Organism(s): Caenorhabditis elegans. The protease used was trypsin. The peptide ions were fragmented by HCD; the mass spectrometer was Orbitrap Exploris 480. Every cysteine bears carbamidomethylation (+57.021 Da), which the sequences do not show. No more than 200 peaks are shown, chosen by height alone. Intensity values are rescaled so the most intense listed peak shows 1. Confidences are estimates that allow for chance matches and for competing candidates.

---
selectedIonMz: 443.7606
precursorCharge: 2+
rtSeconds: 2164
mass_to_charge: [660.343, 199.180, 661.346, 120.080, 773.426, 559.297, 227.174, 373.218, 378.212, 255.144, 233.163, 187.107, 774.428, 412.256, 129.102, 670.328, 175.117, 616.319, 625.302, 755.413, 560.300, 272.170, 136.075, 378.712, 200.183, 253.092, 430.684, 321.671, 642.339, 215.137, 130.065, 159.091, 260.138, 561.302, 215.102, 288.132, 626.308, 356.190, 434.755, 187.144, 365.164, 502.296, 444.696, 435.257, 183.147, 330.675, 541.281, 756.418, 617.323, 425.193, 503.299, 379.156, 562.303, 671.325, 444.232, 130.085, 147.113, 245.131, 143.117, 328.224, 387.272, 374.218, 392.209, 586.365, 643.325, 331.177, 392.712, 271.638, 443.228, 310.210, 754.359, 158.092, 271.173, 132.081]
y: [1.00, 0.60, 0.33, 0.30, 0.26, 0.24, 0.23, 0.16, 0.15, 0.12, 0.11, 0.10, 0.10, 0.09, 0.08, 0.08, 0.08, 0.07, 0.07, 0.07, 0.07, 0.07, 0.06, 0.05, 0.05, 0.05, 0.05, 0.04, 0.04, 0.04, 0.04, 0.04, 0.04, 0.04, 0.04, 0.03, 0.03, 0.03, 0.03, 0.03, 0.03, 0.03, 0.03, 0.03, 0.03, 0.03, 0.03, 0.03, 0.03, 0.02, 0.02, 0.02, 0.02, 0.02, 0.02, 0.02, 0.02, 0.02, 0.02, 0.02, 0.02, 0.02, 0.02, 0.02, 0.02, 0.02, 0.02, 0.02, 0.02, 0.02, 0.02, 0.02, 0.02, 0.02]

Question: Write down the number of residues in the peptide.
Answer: It has 7 residues.

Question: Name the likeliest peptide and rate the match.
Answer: ILTWTPR
Confidence: almost certain
Other contenders: n/a

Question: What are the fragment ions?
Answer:
175.117: y1 +R
272.170: y2 +P
373.218: y3 +T
559.297: y4 +W
660.343: y5 +T
330.675: y5^2+
773.426: y6 +L
227.174: b2 +IL
328.224: b3 +T
158.092: y1-NH3
255.144: y2-NH3
356.190: y3-NH3
541.281: y4-H2O
271.638: y4-NH3^2+
642.339: y5-H2O
321.671: y5-H2O^2+
755.413: y6-H2O
378.212: y6-H2O^2+
310.210: b3-H2O
199.180: a2
434.755: precursor-H2O^2+
187.144: int. LT-CO
215.137: int. LT
260.138: int. TW-CO
288.132: int. TW
159.091: imm. W
200.183: a2 isotope
331.177: y5^2+ isotope
374.218: y3 isotope
378.712: y6-H2O^2+ isotope
435.257: precursor-H2O^2+ isotope
560.300: y4 isotope
561.302: y4 2nd isotope
562.303: y4 3rd isotope
661.346: y5 isotope
756.418: y6-H2O isotope
774.428: y6 isotope

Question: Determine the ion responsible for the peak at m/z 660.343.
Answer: What appears at m/z 660.343 is y5, namely the last 5 residues (TWTPR), charge 1+.